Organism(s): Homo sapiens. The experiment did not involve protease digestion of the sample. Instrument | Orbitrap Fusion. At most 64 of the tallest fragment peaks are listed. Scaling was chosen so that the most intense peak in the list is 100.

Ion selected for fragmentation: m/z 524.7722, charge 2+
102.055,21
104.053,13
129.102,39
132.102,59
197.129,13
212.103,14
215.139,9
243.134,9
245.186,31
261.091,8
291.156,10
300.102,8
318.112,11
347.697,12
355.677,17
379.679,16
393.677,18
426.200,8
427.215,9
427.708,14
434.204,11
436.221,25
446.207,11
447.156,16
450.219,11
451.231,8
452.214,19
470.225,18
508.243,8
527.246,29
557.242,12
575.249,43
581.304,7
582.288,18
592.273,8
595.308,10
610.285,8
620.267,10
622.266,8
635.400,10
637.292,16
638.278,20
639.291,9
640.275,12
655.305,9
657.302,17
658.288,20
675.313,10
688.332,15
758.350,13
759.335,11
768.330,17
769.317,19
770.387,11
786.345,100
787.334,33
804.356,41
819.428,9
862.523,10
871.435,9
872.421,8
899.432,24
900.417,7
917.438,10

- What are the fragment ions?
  [(132.102, "y(1)"), (245.186, "y(2)"), (819.428, "y(7)"), (675.313, "b(6)"), (804.356, "b(7)"), (917.438, "b(8)"), (212.103, "b(2)-H2O"), (470.225, "b(4)-NH3"), (527.246, "b(5)-NH3"), (657.302, "b(6)-H2O"), (658.288, "b(6)-NH3"), (786.345, "b(7)-H2O"), (787.334, "b(7)-NH3"), (393.677, "b(7)-H2O^2"), (899.432, "b(8)-H2O"), (900.417, "b(8)-NH3"), (450.219, "b(8)-H2O^2"), (215.139, "internal-EL-CO"), (243.134, "internal-EL"), (261.091, "internal-ME"), (300.102, "internal-EGM-H2O"), (318.112, "internal-EGM"), (446.207, "internal-KEGM"), (447.156, "internal-EGME"), (102.055, "E immonium"), (104.053, "M immonium")]

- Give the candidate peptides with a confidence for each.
  QTKEGMELL (confidence 99%)